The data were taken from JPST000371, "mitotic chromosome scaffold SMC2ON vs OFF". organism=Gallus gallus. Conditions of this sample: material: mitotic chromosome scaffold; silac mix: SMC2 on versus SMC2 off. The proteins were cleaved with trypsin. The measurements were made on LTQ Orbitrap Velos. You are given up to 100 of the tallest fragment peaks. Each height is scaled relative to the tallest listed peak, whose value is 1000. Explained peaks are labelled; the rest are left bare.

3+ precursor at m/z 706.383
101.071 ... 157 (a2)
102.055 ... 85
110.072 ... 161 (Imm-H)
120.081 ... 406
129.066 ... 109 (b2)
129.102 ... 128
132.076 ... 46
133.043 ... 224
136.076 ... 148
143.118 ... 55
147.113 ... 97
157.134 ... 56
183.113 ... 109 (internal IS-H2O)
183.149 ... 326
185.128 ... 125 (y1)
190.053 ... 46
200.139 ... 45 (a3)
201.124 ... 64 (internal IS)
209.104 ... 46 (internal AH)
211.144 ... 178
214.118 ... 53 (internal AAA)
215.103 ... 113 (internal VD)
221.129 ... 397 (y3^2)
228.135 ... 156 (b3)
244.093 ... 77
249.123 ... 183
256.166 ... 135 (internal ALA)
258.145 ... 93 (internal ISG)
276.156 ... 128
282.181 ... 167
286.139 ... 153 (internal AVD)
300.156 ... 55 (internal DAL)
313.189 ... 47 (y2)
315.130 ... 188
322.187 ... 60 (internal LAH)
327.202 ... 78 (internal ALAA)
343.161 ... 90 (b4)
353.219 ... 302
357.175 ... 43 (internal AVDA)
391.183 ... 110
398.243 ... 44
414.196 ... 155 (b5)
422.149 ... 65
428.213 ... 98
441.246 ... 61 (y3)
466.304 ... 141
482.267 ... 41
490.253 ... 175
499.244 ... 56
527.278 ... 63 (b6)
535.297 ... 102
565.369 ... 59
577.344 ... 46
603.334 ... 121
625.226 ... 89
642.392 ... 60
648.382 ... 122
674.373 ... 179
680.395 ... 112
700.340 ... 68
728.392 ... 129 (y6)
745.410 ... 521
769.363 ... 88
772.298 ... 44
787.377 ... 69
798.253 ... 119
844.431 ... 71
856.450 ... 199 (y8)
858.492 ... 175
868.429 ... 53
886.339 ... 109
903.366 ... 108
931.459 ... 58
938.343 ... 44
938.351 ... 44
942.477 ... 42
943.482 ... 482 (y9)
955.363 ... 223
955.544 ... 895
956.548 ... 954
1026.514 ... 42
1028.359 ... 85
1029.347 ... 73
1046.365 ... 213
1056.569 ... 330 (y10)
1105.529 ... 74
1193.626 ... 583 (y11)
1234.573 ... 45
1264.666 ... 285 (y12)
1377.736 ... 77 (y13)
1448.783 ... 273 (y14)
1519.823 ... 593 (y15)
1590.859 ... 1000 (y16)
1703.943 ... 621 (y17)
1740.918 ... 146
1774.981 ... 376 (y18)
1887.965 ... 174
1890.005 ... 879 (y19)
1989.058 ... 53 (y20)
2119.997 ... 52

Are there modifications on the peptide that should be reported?
Yes, it has a heavy SILAC label on R22.

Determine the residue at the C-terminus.
Arginine, R.

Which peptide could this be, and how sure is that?
GAVDALAAALAHISGASSIQQR[Label:13C(6)15N(4)], 0.99